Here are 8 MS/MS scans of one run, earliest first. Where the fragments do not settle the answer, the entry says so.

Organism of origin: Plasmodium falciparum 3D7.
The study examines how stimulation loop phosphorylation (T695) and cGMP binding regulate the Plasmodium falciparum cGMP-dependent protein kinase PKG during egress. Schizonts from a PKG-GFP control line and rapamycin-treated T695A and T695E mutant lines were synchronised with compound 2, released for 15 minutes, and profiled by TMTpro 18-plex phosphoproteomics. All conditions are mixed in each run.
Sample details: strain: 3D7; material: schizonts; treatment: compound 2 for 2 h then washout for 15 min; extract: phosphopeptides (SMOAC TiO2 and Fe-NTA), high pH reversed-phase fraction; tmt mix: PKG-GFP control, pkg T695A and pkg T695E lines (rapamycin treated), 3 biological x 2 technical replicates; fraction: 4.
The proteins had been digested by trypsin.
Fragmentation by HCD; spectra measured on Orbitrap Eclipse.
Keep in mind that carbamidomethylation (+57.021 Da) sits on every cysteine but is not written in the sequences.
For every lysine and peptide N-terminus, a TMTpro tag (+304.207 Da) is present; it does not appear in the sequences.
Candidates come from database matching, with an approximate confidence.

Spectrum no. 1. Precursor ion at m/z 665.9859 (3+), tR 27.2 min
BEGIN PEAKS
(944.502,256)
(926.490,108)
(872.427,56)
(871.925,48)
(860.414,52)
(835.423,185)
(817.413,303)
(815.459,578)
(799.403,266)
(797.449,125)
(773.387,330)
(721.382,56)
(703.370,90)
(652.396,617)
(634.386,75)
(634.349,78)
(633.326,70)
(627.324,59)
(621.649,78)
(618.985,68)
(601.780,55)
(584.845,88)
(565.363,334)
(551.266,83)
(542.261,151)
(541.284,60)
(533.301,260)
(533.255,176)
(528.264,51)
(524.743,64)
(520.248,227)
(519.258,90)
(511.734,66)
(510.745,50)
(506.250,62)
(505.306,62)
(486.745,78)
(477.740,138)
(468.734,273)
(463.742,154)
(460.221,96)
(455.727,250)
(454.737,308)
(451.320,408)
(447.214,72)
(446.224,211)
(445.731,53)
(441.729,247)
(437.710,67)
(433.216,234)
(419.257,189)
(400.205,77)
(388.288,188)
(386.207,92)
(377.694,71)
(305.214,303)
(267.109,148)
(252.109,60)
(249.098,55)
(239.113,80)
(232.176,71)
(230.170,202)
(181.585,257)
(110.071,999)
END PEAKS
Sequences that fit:
- NNTS[Phospho]NHEYSNK (95%)
Taxon: Plasmodium falciparum | Measured neutral mass: 1994.936 Da | Residues the ladder does not order: S4-N5
Fragment ions:
110.071	immonium H
239.113	int. HE-CO
249.098	int. HE-H2O
252.109	int. NH
267.109	int. HE
305.214	tag ion
419.257	b1
451.320	y1
477.740	b6-H3PO4 2+
505.306	a2
533.301	b2
541.284	y6 2+
542.261	b7-H3PO4 2+
565.363	y2
633.326	prec-H3PO4 3+
634.349	b3
634.386	y3-H2O
652.396	y3
703.370	b4-H3PO4
797.449	y4-H2O
815.459	y4
817.413	b5-H3PO4
926.490	y5-H2O
944.502	y5

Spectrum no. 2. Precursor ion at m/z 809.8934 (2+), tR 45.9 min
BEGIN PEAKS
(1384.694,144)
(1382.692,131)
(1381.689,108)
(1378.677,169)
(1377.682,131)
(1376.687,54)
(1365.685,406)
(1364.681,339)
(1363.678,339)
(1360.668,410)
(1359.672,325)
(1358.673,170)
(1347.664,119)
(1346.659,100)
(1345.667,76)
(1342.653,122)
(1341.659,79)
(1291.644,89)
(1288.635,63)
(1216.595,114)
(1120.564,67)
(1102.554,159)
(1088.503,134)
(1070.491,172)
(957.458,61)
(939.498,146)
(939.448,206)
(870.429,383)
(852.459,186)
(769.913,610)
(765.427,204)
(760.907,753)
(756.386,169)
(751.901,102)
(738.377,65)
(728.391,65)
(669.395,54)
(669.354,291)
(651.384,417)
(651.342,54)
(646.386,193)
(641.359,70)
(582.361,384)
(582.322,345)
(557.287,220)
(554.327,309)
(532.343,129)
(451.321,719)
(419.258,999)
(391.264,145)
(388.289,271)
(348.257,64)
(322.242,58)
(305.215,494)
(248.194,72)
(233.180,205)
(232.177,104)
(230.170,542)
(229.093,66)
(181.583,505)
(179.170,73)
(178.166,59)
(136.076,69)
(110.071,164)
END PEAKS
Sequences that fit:
- NYSSNS[Phospho]MK (99%)
Taxon: Plasmodium falciparum | Measured neutral mass: 1617.772 Da | Residues the ladder does not order: none
Fragment ions:
136.076	immonium Y
305.215	tag ion
391.264	a1
419.258	b1
451.321	y1
554.327	a2
582.322	b2
582.361	y2
641.359	a3
651.342	b3-H2O
651.384	y3-H3PO4
669.354	b3
728.391	a4
738.377	b4-H2O
756.386	b4
760.907	prec-H3PO4 2+
765.427	y4-H3PO4
852.459	y5-H3PO4
870.429	b5
939.448	b6-H3PO4
939.498	y6-H3PO4
1070.491	b7-H3PO4
1102.554	y7-H3PO4

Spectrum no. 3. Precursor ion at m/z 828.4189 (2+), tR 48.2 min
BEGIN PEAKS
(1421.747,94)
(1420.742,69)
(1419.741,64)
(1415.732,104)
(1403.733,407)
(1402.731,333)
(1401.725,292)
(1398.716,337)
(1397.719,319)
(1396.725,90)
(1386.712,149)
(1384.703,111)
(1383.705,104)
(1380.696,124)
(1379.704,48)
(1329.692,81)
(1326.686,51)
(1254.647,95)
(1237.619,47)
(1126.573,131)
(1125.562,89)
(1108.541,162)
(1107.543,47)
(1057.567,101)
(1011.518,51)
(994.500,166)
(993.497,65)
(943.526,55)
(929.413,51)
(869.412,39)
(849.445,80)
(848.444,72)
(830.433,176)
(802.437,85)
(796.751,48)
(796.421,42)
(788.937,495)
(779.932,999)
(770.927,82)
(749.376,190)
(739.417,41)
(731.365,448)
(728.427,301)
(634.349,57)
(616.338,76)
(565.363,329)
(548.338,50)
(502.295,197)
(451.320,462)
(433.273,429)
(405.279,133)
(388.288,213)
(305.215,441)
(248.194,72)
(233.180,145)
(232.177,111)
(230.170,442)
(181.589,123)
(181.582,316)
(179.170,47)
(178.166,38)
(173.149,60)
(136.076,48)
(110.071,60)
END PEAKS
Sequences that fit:
- QS[Phospho]NDVYNK (99%)
Taxon: Plasmodium falciparum | Measured neutral mass: 1654.823 Da | Residues the ladder does not order: S2-V5
Fragment ions:
136.076	immonium Y
305.215	tag ion
405.279	a1
433.273	b1
451.320	y1
502.295	b2-H3PO4
548.338	y2-NH3
565.363	y2
616.338	b3-H3PO4
728.427	y3
731.365	b4-H3PO4
830.433	b5-H3PO4
993.497	b6-H3PO4
1107.543	b7-H3PO4

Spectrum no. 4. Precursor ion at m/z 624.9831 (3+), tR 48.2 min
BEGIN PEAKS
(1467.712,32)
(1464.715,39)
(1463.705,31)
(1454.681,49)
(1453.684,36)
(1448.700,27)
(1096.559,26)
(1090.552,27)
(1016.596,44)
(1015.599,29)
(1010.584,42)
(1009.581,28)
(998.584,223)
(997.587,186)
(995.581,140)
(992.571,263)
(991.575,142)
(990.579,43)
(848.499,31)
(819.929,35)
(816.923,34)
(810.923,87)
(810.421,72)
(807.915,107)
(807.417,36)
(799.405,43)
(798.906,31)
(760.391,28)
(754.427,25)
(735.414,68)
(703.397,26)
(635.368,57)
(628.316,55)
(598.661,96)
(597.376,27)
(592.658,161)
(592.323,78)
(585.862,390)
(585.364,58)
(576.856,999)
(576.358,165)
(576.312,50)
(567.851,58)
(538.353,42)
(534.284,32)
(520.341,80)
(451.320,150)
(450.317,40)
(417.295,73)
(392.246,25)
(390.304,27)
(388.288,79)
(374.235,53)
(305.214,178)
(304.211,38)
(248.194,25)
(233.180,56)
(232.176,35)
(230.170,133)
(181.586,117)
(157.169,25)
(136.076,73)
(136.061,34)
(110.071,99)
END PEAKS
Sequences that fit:
- NDRSYSLDS[Phospho]K (60%)
- NDRSY[Phospho]SLDSK (15%)
- NDRSYS[Phospho]LDSK (15%)
Taxon: Plasmodium falciparum | Measured neutral mass: 1871.927 Da
Fragment ions for the first candidate:
136.076	immonium Y
305.214	tag ion
451.320	y1
520.341	y2-H3PO4
534.284	b2
592.323	prec-H3PO4 3+
592.658	prec-H3PO4 3+ isotope
628.316	b8 2+
635.368	y3-H3PO4
760.391	b4-NH3
1454.681	y9

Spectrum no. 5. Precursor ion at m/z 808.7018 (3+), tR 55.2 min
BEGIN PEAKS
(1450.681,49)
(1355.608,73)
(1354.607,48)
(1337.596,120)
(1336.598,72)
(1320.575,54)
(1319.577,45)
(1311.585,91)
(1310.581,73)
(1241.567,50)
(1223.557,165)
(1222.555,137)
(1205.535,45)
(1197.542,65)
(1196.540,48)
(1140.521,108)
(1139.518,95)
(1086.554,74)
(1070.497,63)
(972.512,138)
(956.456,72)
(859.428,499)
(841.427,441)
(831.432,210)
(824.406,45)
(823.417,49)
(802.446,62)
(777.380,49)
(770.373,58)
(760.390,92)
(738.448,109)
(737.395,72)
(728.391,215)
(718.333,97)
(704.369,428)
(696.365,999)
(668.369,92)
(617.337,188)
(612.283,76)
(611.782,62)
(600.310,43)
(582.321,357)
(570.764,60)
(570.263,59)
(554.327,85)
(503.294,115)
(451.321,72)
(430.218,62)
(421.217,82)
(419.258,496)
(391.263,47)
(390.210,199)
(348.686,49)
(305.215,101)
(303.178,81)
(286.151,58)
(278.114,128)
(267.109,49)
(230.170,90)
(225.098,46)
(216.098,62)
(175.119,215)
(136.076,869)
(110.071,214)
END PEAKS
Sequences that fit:
- NYNYLNTS[Phospho]NDHSNLSQR (95%)
Taxon: Plasmodium falciparum | Measured neutral mass: 2423.084 Da | Residues the ladder does not order: T7-S8
Fragment ions:
110.071	immonium H
136.076	immonium Y
175.119	y1
216.098	int. NT
225.098	int. HS
278.114	int. YN
286.151	y2-NH3
303.178	y2
305.215	tag ion
390.210	y3
391.263	a1
419.258	b1
421.217	y7 2+
503.294	y4
554.327	a2
570.263	y10-H3PO4 2+
570.764	y10-H3PO4 2+ isotope
582.321	b2
600.310	y5-NH3
617.337	y5
668.369	a3
696.365	b3
704.369	y6
823.417	y7-H2O
824.406	y7-NH3
831.432	a4
841.427	y7
859.428	b4
956.456	y8
972.512	b5
1070.497	y9
1086.554	b6
1139.518	y10-H3PO4
1140.521	y10-H3PO4 isotope
1336.598	b8-H2O
1354.607	b8
1355.608	b8 isotope

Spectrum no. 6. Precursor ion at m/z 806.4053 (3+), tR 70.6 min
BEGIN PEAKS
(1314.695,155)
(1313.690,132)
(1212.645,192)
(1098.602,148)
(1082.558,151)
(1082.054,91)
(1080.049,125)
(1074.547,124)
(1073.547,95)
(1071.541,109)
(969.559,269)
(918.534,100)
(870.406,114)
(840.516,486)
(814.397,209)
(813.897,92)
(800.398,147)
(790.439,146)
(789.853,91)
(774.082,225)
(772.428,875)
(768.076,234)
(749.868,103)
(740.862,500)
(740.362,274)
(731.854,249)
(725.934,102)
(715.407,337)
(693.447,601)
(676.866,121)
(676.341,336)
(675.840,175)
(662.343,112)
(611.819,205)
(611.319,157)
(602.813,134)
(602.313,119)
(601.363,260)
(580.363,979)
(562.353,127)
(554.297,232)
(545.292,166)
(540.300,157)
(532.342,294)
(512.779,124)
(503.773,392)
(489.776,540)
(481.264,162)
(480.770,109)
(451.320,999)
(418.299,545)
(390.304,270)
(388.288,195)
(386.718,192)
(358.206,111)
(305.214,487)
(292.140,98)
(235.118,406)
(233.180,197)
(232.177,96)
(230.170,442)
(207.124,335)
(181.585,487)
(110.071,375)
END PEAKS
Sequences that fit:
- INS[Phospho]NGPHTNEEFIEK (99%)
Taxon: Plasmodium falciparum | Measured neutral mass: 2416.194 Da | Residues the ladder does not order: S3-G5, P6-H7
Fragment ions:
110.071	immonium H
207.124	int. PH-CO
235.118	int. PH
292.140	int. GPH
305.214	tag ion
390.304	a1
418.299	b1
451.320	y1
503.773	b7-H3PO4 2+
532.342	b2
554.297	b8-H3PO4 2+
562.353	y2-H2O
580.363	y2
601.363	b3-H3PO4
611.319	b9-H3PO4 2+
611.819	b9-H3PO4 2+ isotope
675.840	b10-H3PO4 2+
693.447	y3
715.407	b4-H3PO4
740.362	b11-H3PO4 2+
772.428	b5-H3PO4
800.398	prec-H2O 3+
813.897	b12-H3PO4 2+
840.516	y4
870.406	b5
969.559	y5
1098.602	y6
1212.645	y7
1313.690	y8
1314.695	y8 isotope

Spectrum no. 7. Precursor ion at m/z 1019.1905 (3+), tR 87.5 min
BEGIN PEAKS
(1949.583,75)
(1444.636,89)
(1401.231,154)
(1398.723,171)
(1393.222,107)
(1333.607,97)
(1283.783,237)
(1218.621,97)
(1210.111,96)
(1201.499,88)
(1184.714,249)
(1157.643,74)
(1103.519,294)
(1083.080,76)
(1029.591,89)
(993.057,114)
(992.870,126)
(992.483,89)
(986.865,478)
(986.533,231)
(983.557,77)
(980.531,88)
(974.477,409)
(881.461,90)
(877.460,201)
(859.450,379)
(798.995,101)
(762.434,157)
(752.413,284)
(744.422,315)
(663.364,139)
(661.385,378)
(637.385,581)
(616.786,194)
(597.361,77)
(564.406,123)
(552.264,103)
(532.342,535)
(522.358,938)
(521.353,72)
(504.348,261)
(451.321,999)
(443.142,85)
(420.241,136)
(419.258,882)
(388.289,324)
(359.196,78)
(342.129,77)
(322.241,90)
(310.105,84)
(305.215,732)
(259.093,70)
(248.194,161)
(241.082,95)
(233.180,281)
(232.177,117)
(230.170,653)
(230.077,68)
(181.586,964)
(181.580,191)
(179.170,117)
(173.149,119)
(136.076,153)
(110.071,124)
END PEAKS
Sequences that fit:
- NIET[Phospho]DDEEETLVVKDDAK (85%)
- NIETDDEEET[Phospho]LVVKDDAK (10%)
Taxon: Plasmodium falciparum | Measured neutral mass: 3054.550 Da | Residues the ladder does not order: T4-E7, T10-V12
Fragment ions for the first candidate:
241.082	int. EE-H2O
259.093	int. EE
305.215	tag ion
419.258	b1
451.321	y1
504.348	a2
522.358	y2
532.342	b2
637.385	y3
661.385	b3
663.364	int. KDD
744.422	b4-H3PO4
752.413	y4
762.434	int. VKDD
798.995	y9 2+
859.450	b5-H3PO4
974.477	b6-H3PO4
983.557	y12-H2O 2+
986.533	prec-H3PO4 3+
986.865	prec-H3PO4 3+ isotope
1103.519	b7-H3PO4
1184.714	y5
1201.499	b7
1218.621	b16-H3PO4 2+
1283.783	y6

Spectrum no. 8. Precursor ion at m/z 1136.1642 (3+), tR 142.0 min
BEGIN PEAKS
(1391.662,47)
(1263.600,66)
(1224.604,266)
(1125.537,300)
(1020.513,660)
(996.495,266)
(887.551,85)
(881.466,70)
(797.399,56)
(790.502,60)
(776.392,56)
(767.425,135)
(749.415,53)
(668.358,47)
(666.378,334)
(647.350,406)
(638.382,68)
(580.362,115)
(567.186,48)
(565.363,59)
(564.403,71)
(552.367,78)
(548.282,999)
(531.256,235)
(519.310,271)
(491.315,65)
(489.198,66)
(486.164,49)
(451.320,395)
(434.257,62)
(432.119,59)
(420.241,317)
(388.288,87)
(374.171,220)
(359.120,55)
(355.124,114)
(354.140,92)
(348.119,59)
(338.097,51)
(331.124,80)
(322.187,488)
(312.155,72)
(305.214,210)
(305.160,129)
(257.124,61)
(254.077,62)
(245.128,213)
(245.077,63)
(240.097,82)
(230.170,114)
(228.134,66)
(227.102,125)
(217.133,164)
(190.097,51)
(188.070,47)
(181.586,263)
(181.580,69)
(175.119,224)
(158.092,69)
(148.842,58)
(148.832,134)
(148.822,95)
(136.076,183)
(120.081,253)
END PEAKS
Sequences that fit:
- DVFTNDEVCSDS[Phospho]YVQQDPFEVPEFR (45%)
- DVFTNDEVCS[Phospho]DSYVQQDPFEVPEFR (40%)
- DVFTNDEVCSDSY[Phospho]VQQDPFEVPEFR (10%)
Taxon: Plasmodium falciparum | Measured neutral mass: 3405.471 Da
Fragment ions for the first candidate:
120.081	immonium F
136.076	immonium Y
158.092	y1-NH3
175.119	y1
217.133	int. PF-CO
227.102	int. PE
228.134	int. VQ
245.077	int. DE
245.128	int. PF
257.124	int. QQ
305.160	y2-NH3
305.214	tag ion
322.187	y2
331.124	int. TND
359.120	int. NDE
374.171	int. PFE
420.241	b1
489.198	int. DPFE
491.315	a2
519.310	b2
531.256	y4-NH3
548.282	y4
638.382	a3
647.350	y5
666.378	b3
749.415	b4-H2O
767.425	b4
776.392	y6
881.466	b5
996.495	b6
1020.513	y8
1125.537	b7
1224.604	b8
1263.600	y10
1391.662	y11